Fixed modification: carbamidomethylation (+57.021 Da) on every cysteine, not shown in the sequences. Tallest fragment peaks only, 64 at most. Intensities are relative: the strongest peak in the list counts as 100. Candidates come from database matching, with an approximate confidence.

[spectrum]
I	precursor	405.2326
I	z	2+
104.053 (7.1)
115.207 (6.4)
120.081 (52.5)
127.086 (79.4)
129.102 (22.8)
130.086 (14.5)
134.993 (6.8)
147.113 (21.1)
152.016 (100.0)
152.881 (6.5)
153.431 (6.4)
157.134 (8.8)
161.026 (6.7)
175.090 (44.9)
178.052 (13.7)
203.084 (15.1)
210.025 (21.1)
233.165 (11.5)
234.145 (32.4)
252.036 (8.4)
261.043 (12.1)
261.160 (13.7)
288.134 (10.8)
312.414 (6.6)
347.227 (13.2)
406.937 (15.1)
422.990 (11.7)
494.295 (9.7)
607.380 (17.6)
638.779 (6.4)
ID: AMLFLSK, 0.99
PTMs: none | Chemical formula: C38H64N8O9S | Theoretical neutral mass: 808.4517 Da | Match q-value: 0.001 | Neutral mass: 808.451 Da
Peaks accounted for: {"104.053": "M immonium", "120.081": "F immonium", "129.102": "y(1)-H2O", "130.086": "y(1)-NH3", "147.113": "y(1)", "175.090": "a(2)", "203.084": "b(2)", "234.145": "y(2)", "347.227": "y(3)", "494.295": "y(4)", "607.380": "y(5)"}

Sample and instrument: Protein digestion was performed with trypsin. Data acquired on Orbitrap Fusion. The peak lists were processed by MaxQuant, which moves fragments of known charge to their 1+ m/z.